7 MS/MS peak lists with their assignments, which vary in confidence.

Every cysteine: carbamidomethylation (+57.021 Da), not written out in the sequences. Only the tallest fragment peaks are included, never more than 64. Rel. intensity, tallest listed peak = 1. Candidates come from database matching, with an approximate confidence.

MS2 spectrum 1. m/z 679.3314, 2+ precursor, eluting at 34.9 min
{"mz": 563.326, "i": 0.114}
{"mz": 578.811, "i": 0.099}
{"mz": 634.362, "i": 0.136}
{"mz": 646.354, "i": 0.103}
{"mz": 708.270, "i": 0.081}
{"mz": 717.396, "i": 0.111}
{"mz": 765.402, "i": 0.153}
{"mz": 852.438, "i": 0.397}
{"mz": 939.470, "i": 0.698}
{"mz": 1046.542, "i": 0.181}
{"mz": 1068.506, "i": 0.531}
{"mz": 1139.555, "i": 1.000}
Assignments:
mz,ion
563.326,y5
634.362,y6 +A
765.402,y7 +M
852.438,y8 +S
939.470,y9 +S
1068.506,y10 +E
1139.555,y11 +A
Leading candidate: AFAESSMAMALTK
Est. probability: 99%
Next best: -
Elemental formula: C58H96N14O19S2

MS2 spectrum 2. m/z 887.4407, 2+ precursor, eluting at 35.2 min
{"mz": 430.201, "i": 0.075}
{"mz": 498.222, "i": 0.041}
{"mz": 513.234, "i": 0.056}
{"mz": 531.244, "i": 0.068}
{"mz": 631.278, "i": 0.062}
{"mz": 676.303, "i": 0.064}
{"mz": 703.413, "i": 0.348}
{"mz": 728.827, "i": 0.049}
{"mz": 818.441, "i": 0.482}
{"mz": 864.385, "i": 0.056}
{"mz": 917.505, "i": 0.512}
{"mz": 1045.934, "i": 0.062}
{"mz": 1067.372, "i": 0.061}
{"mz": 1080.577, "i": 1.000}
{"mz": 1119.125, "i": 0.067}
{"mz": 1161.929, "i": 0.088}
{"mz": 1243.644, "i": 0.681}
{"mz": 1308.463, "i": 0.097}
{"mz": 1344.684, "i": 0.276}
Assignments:
mz,ion
703.413,y6
818.441,y7 +D
917.505,y8 +V
1080.577,y9 +Y
1243.644,y10 +Y
1344.684,y11 +T
430.201,b4
531.244,b5 +T
513.234,b5-18
676.303,b6-18
Leading candidate: SLNDTYYVDSQTVLR
Est. probability: 90%
Next best: -
Elemental formula: C77H120N20O28

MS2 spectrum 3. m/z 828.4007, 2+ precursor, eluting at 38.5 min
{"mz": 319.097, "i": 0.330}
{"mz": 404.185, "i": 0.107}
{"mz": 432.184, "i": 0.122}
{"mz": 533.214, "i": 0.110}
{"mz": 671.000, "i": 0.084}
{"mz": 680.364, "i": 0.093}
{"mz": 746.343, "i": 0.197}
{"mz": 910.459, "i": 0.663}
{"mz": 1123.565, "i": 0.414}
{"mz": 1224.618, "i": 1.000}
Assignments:
mz,ion
680.364,y6
910.459,y8 +TE
1123.565,y10 +NV
1224.618,y11 +T
319.097,b2 +[Acetyl]-M[Oxidation]E
432.184,b3 +I
746.343,b6 +TNV
404.185,a3
Leading candidate: [Acetyl]-M[Oxidation]EITNVTEYDAIAK
Est. probability: 90%
Next best: -
Elemental formula: C71H114N16O27S

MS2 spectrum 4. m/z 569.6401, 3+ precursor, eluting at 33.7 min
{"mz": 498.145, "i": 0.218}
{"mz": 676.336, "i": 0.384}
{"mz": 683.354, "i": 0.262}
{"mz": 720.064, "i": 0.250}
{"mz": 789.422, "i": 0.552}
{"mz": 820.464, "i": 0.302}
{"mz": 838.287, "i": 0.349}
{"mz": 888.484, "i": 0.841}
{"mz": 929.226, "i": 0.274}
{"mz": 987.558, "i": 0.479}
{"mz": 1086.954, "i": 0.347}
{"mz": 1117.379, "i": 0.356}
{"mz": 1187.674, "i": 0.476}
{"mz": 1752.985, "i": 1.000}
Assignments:
mz,ion
676.336,y5
789.422,y6 +I
888.484,y7 +V
987.558,y8 +V
1187.674,y10 +TV
Leading candidate: YGADITVVVIDEEKR
Est. probability: 90%
Next best: -
Elemental formula: C75H123N19O26

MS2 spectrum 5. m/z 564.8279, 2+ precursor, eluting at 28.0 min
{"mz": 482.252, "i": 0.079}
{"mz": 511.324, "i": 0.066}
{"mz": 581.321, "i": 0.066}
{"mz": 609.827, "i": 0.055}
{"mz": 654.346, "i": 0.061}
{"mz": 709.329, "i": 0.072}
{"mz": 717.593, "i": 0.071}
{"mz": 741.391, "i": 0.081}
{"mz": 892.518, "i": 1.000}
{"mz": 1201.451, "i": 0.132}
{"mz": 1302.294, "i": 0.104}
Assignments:
mz,ion
482.252,y4
581.321,y5 +V
892.518,y8 +PIT
Leading candidate: HVPITVSTFK
Est. probability: 80%
Next best: -

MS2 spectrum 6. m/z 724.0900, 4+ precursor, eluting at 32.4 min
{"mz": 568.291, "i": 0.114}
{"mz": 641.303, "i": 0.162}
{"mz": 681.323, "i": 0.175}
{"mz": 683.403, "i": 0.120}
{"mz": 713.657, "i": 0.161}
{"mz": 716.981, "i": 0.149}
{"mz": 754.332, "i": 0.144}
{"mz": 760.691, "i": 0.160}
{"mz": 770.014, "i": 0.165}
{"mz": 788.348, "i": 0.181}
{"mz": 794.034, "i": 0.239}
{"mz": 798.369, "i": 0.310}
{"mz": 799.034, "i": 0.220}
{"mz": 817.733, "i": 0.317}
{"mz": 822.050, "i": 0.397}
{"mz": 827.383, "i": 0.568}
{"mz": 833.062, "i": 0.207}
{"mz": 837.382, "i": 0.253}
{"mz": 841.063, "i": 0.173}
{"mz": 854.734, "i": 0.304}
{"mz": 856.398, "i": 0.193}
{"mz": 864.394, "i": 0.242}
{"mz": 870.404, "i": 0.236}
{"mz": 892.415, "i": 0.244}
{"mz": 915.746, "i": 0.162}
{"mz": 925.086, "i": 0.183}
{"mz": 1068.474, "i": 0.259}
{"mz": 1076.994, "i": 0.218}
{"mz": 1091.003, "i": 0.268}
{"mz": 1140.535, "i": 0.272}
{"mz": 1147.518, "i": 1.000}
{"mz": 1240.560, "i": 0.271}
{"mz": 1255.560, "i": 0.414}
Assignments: no assignments
Leading candidate: not identified

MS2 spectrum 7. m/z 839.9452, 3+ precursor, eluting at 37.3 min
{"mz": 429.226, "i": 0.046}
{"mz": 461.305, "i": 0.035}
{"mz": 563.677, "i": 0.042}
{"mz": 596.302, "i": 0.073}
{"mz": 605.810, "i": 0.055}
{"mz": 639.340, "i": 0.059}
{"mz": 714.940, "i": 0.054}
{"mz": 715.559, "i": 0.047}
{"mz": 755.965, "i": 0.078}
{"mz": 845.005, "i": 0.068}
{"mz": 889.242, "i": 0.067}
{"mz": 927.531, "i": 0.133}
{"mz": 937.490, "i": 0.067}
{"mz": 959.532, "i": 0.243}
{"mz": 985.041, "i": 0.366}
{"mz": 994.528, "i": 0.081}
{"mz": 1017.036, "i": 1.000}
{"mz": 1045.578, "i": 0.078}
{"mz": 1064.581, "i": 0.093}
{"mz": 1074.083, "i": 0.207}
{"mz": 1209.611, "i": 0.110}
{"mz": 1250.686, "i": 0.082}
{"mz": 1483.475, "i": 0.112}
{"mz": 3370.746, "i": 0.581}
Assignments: no assignments
Leading candidate: none found

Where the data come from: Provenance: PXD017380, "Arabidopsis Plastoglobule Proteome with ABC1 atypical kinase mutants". Sample: Arabidopsis thaliana. Digestion of the proteins employed trypsin. Measured on Q Exactive.